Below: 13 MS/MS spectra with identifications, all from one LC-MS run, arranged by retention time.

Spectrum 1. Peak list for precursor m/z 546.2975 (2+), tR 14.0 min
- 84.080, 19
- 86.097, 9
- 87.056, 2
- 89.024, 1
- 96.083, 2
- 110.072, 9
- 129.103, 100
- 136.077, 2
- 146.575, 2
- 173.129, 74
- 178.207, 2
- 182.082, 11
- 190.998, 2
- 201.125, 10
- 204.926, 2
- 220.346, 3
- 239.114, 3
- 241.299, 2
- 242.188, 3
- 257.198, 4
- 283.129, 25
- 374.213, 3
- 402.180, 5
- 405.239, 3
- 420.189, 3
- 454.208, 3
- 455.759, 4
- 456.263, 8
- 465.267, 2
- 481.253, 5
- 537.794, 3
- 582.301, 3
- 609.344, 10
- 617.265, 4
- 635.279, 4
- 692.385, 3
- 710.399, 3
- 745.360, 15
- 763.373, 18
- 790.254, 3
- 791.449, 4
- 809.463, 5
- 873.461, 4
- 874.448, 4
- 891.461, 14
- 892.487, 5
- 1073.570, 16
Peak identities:
182.08 → y(1)
283.13 → y(2)
420.19 → y(3)
635.28 → y(5)
763.37 → y(6)
891.46 → y(7)
201.13 → b(2)
809.46 → b(7)
405.24 → b(7)^2
455.76 → b(8)^2
402.18 → y(3)-H2O
617.27 → y(5)-H2O
745.36 → y(6)-H2O
873.46 → y(7)-H2O
874.45 → y(7)-NH3
791.45 → b(7)-H2O
173.13 → a(2)
239.11 → internal TH
242.19 → internal LK
257.20 → internal KK
454.21 → internal NTHT
481.25 → internal KNTH
84.08 → Imm-K-NH3
86.10 → Imm-L/I
87.06 → Imm-N
110.07 → Imm-H
136.08 → Imm-Y
Call: SLKKNTHTY
Match probability: 99%
Other possibilities: none close
Mods: none | Share of listed intensity explained: 60% | Taxon: Homo sapiens

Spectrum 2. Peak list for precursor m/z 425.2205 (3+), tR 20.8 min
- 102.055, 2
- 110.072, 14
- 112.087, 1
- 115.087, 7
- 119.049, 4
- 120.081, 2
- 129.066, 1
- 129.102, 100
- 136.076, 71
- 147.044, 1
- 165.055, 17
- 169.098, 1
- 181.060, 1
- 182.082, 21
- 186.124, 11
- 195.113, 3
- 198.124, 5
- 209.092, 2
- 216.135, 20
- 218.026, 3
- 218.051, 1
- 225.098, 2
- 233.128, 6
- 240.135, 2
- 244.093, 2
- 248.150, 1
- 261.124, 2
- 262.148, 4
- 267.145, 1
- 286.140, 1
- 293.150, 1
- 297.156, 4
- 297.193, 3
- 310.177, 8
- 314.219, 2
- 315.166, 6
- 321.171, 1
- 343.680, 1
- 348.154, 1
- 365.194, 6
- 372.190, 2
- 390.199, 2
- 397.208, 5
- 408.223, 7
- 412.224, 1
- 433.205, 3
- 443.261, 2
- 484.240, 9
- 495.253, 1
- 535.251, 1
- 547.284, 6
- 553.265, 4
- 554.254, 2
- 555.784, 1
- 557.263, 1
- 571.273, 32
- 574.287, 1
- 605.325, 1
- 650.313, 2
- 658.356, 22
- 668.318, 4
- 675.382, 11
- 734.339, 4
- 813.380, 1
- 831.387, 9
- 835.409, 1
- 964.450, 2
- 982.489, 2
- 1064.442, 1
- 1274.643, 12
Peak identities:
182.08 → y(1)
310.18 → y(2)
397.21 → y(3)
484.24 → y(4)
571.27 → y(5)
286.14 → y(5)^2
734.34 → y(6)
831.39 → y(7)
186.12 → b(2)
314.22 → b(3)
443.26 → b(4)
293.15 → y(2)-NH3
553.27 → y(5)-H2O
813.38 → y(7)-H2O
169.10 → b(2)-NH3
297.19 → b(3)-NH3
262.15 → b(5)-NH3^2
343.68 → b(6)-NH3^2
297.16 → internal GKE-H2O
315.17 → internal GKE
348.15 → internal PYS
390.20 → internal SSSK
650.31 → internal PYSSSK
102.06 → Imm-E
136.08 → Imm-Y
Call: KGKEPYSSSKY
Match probability: 99%
Other possibilities: none close
Mods: none | Share of listed intensity explained: 42% | Taxon: Homo sapiens

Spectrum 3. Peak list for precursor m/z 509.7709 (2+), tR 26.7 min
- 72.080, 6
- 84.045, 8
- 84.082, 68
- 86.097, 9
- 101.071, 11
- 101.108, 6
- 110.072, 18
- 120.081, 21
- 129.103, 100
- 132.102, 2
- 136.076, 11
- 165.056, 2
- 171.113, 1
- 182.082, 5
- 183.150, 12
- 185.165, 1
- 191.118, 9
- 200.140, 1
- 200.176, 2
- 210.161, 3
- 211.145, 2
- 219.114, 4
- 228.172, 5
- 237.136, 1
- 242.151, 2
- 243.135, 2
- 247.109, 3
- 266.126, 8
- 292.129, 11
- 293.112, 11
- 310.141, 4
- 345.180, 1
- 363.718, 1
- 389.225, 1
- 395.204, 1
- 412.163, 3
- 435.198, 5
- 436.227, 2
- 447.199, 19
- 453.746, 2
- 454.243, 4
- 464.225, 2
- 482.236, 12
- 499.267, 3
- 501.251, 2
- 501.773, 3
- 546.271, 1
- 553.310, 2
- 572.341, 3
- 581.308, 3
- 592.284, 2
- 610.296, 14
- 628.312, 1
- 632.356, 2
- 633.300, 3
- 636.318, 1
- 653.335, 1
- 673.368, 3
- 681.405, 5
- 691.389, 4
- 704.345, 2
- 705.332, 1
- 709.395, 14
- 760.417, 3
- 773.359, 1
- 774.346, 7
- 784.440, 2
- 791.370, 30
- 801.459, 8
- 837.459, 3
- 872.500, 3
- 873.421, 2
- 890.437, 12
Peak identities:
182.08 → y(1)
310.14 → y(2)
447.20 → y(3)
546.27 → y(4)
633.30 → y(5)
791.37 → y(7)
890.44 → y(8)
228.17 → b(2)
572.34 → b(6)
709.40 → b(7)
837.46 → b(8)
292.13 → y(2)-H2O
293.11 → y(2)-NH3
773.36 → y(7)-H2O
774.35 → y(7)-NH3
210.16 → b(2)-H2O
211.15 → b(2)-NH3
691.39 → b(7)-H2O
101.11 → a(1)
200.18 → a(2)
681.41 → a(7)
345.18 → internal VSAS
395.20 → internal ASVH
72.08 → Imm-V
84.05 → Imm-Q-NH3
84.08 → Imm-K-NH3
101.07 → Imm-Q
110.07 → Imm-H
136.08 → Imm-Y
Call: KVSASVHQY
Match probability: 99%
Other possibilities: none close
Mods: none | Share of listed intensity explained: 51% | Taxon: Homo sapiens

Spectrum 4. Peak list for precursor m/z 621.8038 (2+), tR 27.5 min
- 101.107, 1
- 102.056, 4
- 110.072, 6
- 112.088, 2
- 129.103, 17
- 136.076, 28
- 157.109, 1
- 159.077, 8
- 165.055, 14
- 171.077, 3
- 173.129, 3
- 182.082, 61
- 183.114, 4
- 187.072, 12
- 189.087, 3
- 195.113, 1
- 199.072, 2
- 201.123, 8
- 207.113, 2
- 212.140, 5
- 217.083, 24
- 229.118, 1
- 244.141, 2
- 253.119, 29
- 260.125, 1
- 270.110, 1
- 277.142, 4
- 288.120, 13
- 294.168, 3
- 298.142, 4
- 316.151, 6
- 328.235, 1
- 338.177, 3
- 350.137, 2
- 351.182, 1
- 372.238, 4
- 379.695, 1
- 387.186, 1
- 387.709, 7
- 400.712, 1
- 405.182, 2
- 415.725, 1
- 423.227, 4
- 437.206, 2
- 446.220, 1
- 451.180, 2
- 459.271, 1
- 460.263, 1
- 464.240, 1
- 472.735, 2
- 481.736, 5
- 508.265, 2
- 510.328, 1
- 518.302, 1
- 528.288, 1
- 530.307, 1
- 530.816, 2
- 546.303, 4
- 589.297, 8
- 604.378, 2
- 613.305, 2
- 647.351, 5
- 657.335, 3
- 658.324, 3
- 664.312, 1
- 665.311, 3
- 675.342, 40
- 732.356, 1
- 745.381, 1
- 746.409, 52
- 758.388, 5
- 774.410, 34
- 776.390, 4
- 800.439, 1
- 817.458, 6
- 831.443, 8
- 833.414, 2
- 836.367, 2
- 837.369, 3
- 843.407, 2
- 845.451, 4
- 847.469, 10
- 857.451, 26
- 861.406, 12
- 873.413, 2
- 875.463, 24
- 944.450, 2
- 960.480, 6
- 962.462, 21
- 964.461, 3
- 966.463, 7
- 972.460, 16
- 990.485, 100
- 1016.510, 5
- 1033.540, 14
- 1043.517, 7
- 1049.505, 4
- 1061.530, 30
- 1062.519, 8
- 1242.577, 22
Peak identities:
182.08 → y(1)
253.12 → y(2)
244.14 → b(2)
372.24 → b(3)
459.27 → b(4)
546.30 → b(5)
675.34 → b(6)
338.18 → b(6)^2
774.41 → b(7)
387.71 → b(7)^2
875.46 → b(8)
990.49 → b(9)
1061.53 → b(10)
350.14 → y(3)-H2O
451.18 → y(4)-H2O
528.29 → b(5)-H2O
657.34 → b(6)-H2O
658.32 → b(6)-NH3
857.45 → b(8)-H2O
1043.52 → b(10)-H2O
647.35 → a(6)
847.47 → a(8)
159.08 → internal DA-CO
173.13 → internal VT-CO
183.11 → internal VT-H2O
187.07 → internal DA
189.09 → internal SE-CO
199.07 → internal SE-H2O
201.12 → internal VT
217.08 → internal SE
229.12 → internal EV
270.11 → internal TDA-H2O
288.12 → internal TDA
298.14 → internal SEV-H2O
316.15 → internal SEV
387.19 → internal VTDA
101.11 → Imm-K
102.06 → Imm-E
112.09 → Imm-R-NH3
136.08 → Imm-Y
Call: RSKSSEVTDAY
Match probability: 99%
Other possibilities: none close
Mods: none | Share of listed intensity explained: 62% | Taxon: Homo sapiens

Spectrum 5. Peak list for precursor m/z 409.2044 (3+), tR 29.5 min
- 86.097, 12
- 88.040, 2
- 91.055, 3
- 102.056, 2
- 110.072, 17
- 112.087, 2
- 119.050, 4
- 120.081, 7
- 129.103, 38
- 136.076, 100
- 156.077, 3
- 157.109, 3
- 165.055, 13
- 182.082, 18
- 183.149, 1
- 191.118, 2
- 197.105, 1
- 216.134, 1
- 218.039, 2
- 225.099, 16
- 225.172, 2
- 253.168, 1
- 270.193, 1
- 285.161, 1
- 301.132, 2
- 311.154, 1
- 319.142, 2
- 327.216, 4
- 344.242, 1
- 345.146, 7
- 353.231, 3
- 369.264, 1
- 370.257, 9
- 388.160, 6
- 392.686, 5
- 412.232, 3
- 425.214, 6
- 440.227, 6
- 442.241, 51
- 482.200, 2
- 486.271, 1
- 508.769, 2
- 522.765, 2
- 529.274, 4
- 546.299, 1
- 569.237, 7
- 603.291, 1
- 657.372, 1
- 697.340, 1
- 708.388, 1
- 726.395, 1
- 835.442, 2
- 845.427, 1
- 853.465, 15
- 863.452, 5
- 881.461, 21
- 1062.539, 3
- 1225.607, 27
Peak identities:
182.08 → y(1)
345.15 → y(2)
482.20 → y(3)
569.24 → y(4)
697.34 → y(5)
392.69 → y(6)^2
270.19 → b(2)
327.22 → b(3)
442.24 → b(4)
529.27 → b(5)
657.37 → b(6)
881.46 → b(8)
522.77 → b(9)^2
253.17 → b(2)-NH3
425.21 → b(4)-NH3
726.40 → b(7)-H2O
863.45 → b(8)-H2O
853.47 → a(8)
1225.61 → precursor
197.11 → internal SH-CO
216.13 → internal SK
225.10 → internal SH
301.13 → internal HY
388.16 → internal SHY
440.23 → internal SKSH
86.10 → Imm-L/I
88.04 → Imm-D
110.07 → Imm-H
112.09 → Imm-R-NH3
136.08 → Imm-Y
Call: RLGDSKSHYY
Match probability: 99%
Other possibilities: none close
Mods: none | Share of listed intensity explained: 75% | Taxon: Homo sapiens

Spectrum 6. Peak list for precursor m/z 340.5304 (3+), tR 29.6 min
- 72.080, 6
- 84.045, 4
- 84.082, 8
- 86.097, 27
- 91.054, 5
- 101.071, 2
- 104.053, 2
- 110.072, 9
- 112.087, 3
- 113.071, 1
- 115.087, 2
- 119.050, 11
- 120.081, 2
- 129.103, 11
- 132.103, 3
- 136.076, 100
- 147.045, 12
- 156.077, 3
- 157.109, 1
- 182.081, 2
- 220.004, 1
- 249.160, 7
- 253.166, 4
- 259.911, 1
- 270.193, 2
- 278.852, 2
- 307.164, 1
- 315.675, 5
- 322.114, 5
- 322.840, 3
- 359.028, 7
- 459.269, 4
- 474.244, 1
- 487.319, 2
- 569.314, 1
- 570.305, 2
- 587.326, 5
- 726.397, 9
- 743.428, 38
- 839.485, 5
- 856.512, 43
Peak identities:
132.10 → y(1)
459.27 → y(4)
587.33 → y(5)
743.43 → y(6)
856.51 → y(7)
270.19 → y(2)-H2O
570.31 → y(5)-NH3
726.40 → y(6)-NH3
839.49 → y(7)-NH3
249.16 → a(2)
84.05 → Imm-Q-NH3
86.10 → Imm-L/I
101.07 → Imm-Q
112.09 → Imm-R-NH3
136.08 → Imm-Y
Call: YLRQGNRL
Match probability: 99%
Other possibilities: none close
Mods: none | Share of listed intensity explained: 70% | Taxon: Homo sapiens

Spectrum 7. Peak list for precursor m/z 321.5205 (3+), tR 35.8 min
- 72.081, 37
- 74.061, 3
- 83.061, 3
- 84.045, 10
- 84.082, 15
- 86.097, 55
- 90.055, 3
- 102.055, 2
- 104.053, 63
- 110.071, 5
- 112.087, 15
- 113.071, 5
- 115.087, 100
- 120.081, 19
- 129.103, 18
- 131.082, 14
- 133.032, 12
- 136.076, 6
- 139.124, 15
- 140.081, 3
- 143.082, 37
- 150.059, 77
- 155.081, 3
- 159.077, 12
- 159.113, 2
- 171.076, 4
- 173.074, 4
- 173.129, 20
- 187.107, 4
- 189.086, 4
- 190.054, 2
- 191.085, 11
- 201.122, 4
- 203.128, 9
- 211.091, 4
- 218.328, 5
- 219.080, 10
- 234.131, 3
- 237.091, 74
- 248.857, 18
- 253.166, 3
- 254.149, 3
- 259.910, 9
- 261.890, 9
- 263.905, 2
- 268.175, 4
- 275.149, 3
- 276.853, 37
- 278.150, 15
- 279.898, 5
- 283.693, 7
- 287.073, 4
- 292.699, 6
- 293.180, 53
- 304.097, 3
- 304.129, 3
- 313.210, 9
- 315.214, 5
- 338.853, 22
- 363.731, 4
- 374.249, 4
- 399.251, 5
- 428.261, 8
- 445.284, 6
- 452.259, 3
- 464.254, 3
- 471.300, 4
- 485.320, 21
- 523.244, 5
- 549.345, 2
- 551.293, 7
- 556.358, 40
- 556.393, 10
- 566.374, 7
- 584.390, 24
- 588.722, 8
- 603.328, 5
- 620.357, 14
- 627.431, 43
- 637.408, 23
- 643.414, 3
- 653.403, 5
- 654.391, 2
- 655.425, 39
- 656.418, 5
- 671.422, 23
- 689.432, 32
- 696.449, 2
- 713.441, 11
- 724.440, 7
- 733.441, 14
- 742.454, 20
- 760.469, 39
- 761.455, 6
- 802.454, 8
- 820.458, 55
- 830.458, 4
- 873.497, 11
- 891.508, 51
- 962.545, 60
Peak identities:
150.06 → y(1)
237.09 → y(2)
464.25 → y(4)
620.36 → y(5)
733.44 → y(6)
891.51 → y(8)
143.08 → b(2)
363.73 → b(7)^2
219.08 → y(2)-H2O
603.33 → y(5)-NH3
802.45 → y(7)-H2O
873.50 → y(8)-H2O
115.09 → a(2)
962.55 → precursor
428.26 → internal ASLR
485.32 → internal SLRK
72.08 → Imm-V
84.08 → Imm-K-NH3
86.10 → Imm-L/I
104.05 → Imm-M
112.09 → Imm-R-NH3
Call: AASLRKVSM
Match probability: 99%
Other possibilities: none close
Mods: none | Share of listed intensity explained: 44% | Taxon: Homo sapiens

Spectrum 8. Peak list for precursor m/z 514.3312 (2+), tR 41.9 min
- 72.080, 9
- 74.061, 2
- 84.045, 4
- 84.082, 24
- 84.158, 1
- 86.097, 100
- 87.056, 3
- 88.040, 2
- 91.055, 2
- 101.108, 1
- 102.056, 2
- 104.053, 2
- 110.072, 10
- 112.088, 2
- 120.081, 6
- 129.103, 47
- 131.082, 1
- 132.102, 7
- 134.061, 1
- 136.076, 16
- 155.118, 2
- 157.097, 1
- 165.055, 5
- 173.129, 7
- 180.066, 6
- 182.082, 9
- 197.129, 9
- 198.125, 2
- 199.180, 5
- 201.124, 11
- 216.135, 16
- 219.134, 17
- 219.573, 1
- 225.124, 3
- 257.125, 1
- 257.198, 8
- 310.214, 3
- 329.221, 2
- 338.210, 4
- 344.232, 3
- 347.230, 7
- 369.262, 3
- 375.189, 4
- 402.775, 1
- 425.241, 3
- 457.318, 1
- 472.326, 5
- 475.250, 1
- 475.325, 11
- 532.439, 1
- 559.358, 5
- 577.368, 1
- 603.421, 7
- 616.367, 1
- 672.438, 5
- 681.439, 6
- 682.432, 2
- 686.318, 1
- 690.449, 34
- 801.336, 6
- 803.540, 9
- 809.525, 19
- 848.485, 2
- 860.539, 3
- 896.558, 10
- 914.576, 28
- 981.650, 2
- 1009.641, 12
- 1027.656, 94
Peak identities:
132.10 → y(1)
219.13 → y(2)
347.23 → y(3)
475.33 → y(4)
603.42 → y(5)
690.45 → y(6)
803.54 → y(7)
225.12 → b(2)
338.21 → b(3)
425.24 → b(4)
809.53 → b(7)
896.56 → b(8)
201.12 → y(2)-H2O
329.22 → y(3)-H2O
457.32 → y(4)-H2O
672.44 → y(6)-H2O
84.05 → a(1)
197.13 → a(2)
310.21 → a(3)
1027.66 → precursor
198.13 → internal SK-H2O
216.14 → internal SK
257.20 → internal KK
344.23 → internal SKK
472.33 → internal SKKK
84.08 → Imm-K-NH3
86.10 → Imm-L/I
101.11 → Imm-K
Call: (-17.03)-QLISKKKSL
Match probability: 99%
Other possibilities: none close
Mods: cyclisation to pyroglutamate on the N-terminus | Share of listed intensity explained: 66% | Taxon: Homo sapiens

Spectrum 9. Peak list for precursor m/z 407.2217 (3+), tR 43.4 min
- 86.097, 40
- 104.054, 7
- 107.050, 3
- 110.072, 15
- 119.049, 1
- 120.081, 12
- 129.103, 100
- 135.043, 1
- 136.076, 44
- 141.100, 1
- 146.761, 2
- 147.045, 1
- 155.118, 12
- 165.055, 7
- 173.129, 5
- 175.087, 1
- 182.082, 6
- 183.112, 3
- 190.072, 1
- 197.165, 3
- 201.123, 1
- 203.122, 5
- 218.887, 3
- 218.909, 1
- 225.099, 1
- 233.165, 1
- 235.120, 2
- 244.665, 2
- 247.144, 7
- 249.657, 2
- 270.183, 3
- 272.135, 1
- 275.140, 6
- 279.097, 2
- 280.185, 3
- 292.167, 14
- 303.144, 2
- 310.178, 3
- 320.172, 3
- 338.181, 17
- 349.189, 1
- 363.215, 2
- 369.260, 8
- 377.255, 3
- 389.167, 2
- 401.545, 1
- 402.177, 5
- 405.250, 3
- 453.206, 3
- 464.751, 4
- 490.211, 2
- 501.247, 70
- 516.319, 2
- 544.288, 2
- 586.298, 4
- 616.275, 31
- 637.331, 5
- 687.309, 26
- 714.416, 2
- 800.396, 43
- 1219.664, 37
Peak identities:
182.08 → y(1)
338.18 → y(2)
501.25 → y(3)
616.28 → y(4)
687.31 → y(5)
800.40 → y(6)
464.75 → y(7)^2
292.17 → b(2)
320.17 → y(2)-H2O
275.14 → b(2)-NH3
516.32 → b(4)-NH3
401.55 → precursor-NH3^3
279.10 → internal DY
405.25 → internal YKL
86.10 → Imm-L/I
136.08 → Imm-Y
Call: KYKLADYRY
Match probability: 99%
Other possibilities: none close
Mods: none | Share of listed intensity explained: 52%

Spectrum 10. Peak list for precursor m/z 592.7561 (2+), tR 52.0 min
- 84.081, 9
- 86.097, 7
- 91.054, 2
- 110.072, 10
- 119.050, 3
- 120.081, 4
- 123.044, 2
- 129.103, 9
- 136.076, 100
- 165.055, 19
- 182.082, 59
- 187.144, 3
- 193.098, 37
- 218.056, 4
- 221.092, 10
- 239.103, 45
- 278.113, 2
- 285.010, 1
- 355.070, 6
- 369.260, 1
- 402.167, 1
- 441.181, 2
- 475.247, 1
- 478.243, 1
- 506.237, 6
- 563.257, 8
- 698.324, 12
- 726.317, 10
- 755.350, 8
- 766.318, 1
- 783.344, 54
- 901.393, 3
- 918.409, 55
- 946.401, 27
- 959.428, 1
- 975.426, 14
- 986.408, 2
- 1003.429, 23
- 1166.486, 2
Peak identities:
182.08 → y(1)
239.10 → y(2)
402.17 → y(3)
506.24 → b(4)
563.26 → b(5)
726.32 → b(6)
783.34 → b(7)
946.40 → b(8)
1003.43 → b(9)
221.09 → y(2)-H2O
441.18 → y(4)-H2O
766.32 → b(7)-NH3
986.41 → b(9)-NH3
478.24 → a(4)
698.32 → a(6)
755.35 → a(7)
918.41 → a(8)
278.11 → internal GYG
136.08 → Imm-Y
Call: RGYEGYGYGY
Match probability: 99%
Other possibilities: none close
Mods: none | Share of listed intensity explained: 75% | Taxon: Homo sapiens

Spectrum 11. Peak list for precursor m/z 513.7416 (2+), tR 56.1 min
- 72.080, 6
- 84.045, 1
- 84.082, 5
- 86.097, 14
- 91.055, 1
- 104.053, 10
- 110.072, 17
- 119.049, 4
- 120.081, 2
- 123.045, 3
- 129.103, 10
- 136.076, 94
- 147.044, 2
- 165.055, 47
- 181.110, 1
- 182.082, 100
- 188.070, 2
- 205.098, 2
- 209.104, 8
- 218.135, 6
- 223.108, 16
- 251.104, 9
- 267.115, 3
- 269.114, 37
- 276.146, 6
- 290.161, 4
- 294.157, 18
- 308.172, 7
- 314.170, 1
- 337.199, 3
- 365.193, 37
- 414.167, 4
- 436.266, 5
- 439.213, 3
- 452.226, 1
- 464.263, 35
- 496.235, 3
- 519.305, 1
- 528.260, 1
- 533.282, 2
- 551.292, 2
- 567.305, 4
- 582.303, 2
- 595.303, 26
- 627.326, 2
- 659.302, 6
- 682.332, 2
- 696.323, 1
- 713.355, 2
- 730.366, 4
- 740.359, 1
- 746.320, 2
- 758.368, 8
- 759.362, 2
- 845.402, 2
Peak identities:
182.08 → y(1)
269.11 → y(2)
294.16 → b(3)
365.19 → b(4)
464.26 → b(5)
595.30 → b(6)
758.37 → b(7)
845.40 → b(8)
251.10 → y(2)-H2O
414.17 → y(3)-H2O
276.15 → b(3)-H2O
740.36 → b(7)-H2O
129.10 → a(2)
337.20 → a(4)
436.27 → a(5)
567.31 → a(6)
181.11 → internal HA-CO
209.10 → internal HA
308.17 → internal VHA
439.21 → internal HAVM
72.08 → Imm-V
104.05 → Imm-M
110.07 → Imm-H
136.08 → Imm-Y
Call: GVHAVMYSY
Match probability: 99%
Other possibilities: none close
Mods: none | Share of listed intensity explained: 75% | Taxon: Homo sapiens

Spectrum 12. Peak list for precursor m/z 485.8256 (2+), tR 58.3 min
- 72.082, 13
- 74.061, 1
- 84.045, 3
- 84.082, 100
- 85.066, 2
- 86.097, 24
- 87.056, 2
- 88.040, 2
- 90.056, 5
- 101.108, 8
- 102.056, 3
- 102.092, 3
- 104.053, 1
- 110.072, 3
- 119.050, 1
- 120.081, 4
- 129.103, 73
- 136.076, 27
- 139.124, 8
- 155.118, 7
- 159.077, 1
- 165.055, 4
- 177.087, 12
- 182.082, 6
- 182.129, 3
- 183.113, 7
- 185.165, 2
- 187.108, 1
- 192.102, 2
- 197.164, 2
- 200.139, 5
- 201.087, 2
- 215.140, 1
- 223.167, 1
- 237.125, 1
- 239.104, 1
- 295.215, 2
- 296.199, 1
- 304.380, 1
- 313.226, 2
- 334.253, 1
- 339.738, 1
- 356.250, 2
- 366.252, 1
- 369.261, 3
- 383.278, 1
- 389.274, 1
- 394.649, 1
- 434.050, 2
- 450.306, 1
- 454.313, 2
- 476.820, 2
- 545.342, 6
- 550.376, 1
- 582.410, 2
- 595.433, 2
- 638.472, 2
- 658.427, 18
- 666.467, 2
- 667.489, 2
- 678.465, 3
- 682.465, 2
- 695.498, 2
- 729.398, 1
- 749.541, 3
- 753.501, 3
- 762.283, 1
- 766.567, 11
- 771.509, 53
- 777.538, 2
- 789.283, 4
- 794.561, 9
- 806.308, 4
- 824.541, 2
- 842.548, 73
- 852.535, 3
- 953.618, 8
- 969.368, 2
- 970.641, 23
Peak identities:
90.06 → y(1)
177.09 → y(2)
545.34 → y(5)
658.43 → y(6)
771.51 → y(7)
842.55 → y(8)
200.14 → b(2)
313.23 → b(3)
582.41 → b(5)
695.50 → b(6)
794.56 → b(7)
159.08 → y(2)-H2O
753.50 → y(7)-H2O
824.54 → y(8)-H2O
182.13 → b(2)-H2O
183.11 → b(2)-NH3
295.22 → b(3)-H2O
296.20 → b(3)-NH3
678.47 → b(6)-NH3
339.74 → b(6)-NH3^2
777.54 → b(7)-NH3
389.27 → b(7)-NH3^2
101.11 → a(1)
766.57 → a(7)
476.82 → precursor-H2O^2
970.64 → precursor
187.11 → internal VS
369.26 → internal RLV
383.28 → internal LLR
454.31 → internal ALLR
72.08 → Imm-V
84.08 → Imm-K-NH3
86.10 → Imm-L/I
Call: KALLRLVSA
Match probability: 99%
Other possibilities: none close
Mods: none | Share of listed intensity explained: 66% | Taxon: Homo sapiens

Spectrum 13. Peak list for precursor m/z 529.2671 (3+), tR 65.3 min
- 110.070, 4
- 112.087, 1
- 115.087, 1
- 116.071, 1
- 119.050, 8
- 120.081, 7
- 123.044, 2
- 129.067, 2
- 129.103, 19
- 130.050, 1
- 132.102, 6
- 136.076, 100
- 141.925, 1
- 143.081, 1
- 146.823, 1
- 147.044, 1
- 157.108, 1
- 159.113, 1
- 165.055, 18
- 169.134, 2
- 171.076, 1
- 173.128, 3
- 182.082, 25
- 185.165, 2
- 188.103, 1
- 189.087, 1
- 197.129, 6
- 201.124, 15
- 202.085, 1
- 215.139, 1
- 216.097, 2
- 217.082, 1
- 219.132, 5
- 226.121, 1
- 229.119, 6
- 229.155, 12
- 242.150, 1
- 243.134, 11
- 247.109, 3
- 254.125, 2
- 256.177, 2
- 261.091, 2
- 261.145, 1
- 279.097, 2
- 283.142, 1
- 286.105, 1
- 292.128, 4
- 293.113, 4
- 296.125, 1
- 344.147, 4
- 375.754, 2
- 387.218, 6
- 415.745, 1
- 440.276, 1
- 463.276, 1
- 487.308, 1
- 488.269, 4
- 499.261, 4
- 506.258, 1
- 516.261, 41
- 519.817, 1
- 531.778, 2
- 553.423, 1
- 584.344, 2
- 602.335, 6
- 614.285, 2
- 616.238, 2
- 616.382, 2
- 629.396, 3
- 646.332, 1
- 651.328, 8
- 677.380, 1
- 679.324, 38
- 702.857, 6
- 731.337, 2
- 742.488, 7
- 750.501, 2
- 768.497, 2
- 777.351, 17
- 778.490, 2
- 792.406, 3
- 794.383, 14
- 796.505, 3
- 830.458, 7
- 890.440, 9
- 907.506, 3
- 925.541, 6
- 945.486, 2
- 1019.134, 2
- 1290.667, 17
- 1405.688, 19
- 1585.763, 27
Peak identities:
182.08 → y(1)
296.13 → y(2)
794.38 → y(6)
256.18 → b(2)
387.22 → b(3)
516.26 → b(4)
679.32 → b(5)
792.41 → b(6)
531.78 → b(8)^2
1290.67 → b(10)
702.86 → b(11)^2
279.10 → y(2)-NH3
777.35 → y(6)-NH3
890.44 → y(7)-NH3
488.27 → a(4)
651.33 → a(5)
201.12 → internal LD-CO
229.12 → internal LD
261.09 → internal ME
293.11 → internal EY
499.26 → internal NRLD
112.09 → Imm-R-NH3
136.08 → Imm-Y
Call: RVMEYINRLDNY
Match probability: 99%
Other possibilities: none close
Mods: none | Share of listed intensity explained: 56% | Taxon: Homo sapiens

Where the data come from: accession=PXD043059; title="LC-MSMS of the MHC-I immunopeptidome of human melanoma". The biological material was derived from Homo sapiens. Take into account that no protease digestion was applied to these peptides. Instrument of acquisition: orbitrap.